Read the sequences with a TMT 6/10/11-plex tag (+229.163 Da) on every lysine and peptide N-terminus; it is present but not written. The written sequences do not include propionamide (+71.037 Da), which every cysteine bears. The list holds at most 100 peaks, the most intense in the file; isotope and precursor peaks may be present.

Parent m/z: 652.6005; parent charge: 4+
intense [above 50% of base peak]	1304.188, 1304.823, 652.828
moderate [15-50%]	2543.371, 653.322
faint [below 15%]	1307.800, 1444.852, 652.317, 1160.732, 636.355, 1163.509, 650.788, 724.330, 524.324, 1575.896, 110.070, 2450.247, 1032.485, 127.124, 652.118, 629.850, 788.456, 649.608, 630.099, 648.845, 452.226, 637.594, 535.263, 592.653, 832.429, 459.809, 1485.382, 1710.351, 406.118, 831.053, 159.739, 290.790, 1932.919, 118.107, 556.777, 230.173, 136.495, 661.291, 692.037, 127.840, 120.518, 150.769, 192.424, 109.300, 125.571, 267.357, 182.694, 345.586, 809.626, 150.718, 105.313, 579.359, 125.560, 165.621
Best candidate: GM[+15.9949]TPAEAEMHFLENAKK
Certainty: 90%
PTMs: oxidation on M2
Molecular formula: C106[13C]12H190N25[15N]3O33S2
Monoisotopic mass: 2606.3805 Da
Mass error: -2.9 ppm
Neutral mass: 2606.373 Da
Explained peaks: y4(2+) = 459.809 | y5(2+) = 524.324 | y6 = 1160.732 | y7 = 1307.800 | y8 = 1444.852 | y9 = 1575.896 | y9(2+) = 788.456 | y11(3+) = 592.653 | b3 = 535.263 | b8 = 1032.485 | b9 = 1163.509 | b10(2+) = 650.788 | b11(2+) = 724.330 | precursor(2+) = 1304.188 | imm(H) = 110.070 | reporter ion = 127.124

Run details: The sample was sourced from Mus musculus. Experimental condition: material: brain myelin; mixed conditions: wild type and FA2H knockout at 6, 13 and 17 months. Proteins were proteolysed with trypsin. These spectra were measured on LTQ Orbitrap Velos. Note that fragments of known charge are reported as if singly charged.